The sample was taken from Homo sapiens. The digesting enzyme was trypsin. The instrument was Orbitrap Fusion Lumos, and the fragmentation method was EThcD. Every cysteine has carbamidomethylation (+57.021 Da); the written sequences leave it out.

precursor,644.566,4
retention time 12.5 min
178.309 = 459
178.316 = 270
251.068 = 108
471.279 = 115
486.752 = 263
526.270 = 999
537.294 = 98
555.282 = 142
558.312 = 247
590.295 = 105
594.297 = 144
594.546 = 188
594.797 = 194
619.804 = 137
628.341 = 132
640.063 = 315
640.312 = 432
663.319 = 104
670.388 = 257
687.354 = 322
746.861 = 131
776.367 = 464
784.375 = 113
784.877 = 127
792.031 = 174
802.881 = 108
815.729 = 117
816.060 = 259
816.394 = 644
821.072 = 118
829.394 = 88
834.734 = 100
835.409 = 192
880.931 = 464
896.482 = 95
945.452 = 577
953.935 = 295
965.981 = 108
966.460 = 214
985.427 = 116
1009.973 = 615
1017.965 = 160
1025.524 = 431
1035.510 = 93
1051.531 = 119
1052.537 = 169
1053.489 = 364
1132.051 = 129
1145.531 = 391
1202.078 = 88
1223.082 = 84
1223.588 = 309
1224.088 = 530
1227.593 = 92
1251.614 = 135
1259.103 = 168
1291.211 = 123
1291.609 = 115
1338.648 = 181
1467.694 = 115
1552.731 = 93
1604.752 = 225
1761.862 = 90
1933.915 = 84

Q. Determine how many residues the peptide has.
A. Number of residues: 23.

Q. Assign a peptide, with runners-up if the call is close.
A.
  GGSPIIQEPEEPSEHREESSPRK [99%]

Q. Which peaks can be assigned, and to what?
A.
- 816.394: z7
- 1009.973: c18++
- 945.452: c17++
- 1224.088: c22++ 13C
- 776.367: z13++
- 880.931: c16++
- 640.312: parent-NH3++++
- 1025.524: c10
- 1145.531: c21++
- 1053.489: c19++
- 687.354: z6
- 640.063: parent-H2O++++
- 1223.588: c22++
- 953.935: z16++
- 486.752: z8++
- 816.060: c22+++
- 670.388: c7
- 558.312: z5
- 1604.752: c15
- 594.797: y20++++ 13C2
- 594.546: y20++++ 13C
- 1338.648: c13
- 1017.965: z17++
- 594.297: y20++++
- 555.282: z9++
- 619.804: z10++
- 1251.614: c12
- 784.877: y13++ 13C
- 821.072: y21+++
- 815.729: z21+++
- 1467.694: c14
- 471.279: z4
- 784.375: y13++
- 802.881: c15++
- 663.319: z11++
- 834.734: z22+++
- 896.482: c9
- 1552.731: z13+H
- 1223.082: z21++